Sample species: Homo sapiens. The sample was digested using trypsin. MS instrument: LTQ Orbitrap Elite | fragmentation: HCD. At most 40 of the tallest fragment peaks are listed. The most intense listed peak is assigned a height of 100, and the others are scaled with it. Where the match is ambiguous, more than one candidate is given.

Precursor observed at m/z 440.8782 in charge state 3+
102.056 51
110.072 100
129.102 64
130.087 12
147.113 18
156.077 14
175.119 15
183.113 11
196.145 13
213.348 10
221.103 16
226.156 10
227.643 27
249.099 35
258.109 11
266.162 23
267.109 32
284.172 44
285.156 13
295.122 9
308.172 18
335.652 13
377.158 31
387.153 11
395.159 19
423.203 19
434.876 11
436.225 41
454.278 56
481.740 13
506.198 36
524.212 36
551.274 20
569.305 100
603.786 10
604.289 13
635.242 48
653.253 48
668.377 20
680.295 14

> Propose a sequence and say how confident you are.
EHQEEVDGLHK - 0.99

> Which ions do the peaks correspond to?
102.056 → a1
110.072 → immonium H
129.102 → y1-H2O
130.087 → y1-NH3
147.113 → y1
227.643 → y4^2
249.099 → b2-H2O
258.109 → int QE
266.162 → y2-H2O
267.109 → b2
284.172 → y2
285.156 → y5^2
308.172 → int GLH
377.158 → b3-H2O
387.153 → int QEE
434.876 → p-H2O^3
454.278 → y4
506.198 → b4-H2O
524.212 → b4
569.305 → y5
635.242 → b5-H2O
653.253 → b5
668.377 → y6

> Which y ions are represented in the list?
y1, y2, y4, y5 and y6.

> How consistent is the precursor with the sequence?
Since the calculated m/z is 440.8775, the error works out to +1.6 ppm.